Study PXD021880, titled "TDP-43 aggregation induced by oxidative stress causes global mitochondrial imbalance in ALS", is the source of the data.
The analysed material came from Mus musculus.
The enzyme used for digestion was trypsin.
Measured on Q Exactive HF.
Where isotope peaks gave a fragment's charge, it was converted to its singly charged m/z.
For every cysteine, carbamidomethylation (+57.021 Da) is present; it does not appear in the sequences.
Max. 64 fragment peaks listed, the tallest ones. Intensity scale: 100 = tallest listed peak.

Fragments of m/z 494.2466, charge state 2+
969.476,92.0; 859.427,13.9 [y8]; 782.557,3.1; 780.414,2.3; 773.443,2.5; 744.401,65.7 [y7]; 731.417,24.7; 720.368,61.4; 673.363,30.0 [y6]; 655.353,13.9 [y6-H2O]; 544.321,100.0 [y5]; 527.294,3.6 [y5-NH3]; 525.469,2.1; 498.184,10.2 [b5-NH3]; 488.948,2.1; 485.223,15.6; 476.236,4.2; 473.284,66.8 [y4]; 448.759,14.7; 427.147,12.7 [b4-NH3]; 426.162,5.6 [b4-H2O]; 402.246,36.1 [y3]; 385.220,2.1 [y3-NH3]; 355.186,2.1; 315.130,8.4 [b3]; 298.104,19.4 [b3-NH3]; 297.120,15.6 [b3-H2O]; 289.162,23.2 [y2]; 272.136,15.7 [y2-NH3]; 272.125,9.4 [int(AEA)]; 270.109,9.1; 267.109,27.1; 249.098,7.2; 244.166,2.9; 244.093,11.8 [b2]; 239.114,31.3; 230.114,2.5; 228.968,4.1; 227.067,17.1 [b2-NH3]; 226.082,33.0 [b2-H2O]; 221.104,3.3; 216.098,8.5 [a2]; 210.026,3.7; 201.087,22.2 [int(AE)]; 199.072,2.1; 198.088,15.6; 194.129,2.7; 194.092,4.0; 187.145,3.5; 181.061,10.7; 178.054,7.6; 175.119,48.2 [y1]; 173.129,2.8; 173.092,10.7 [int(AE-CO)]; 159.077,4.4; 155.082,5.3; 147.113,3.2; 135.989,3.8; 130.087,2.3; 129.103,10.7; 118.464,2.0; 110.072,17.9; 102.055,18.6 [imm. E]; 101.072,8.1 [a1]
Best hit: QDAEAAINR (secure, 99%)
Elemental formula: C39H66N14O16
Calculated mass: 986.4781 Da
Matched intensity: 60%
Backbone bonds with an ion: 8 of 8
Source protein: Ferritin heavy chain (Fth1, P09528)
Protein's organism: Mus musculus
Measured neutral mass: 986.479 Da
Peptide ends: one end was not made by the enzyme
Order not shown by the fragments: none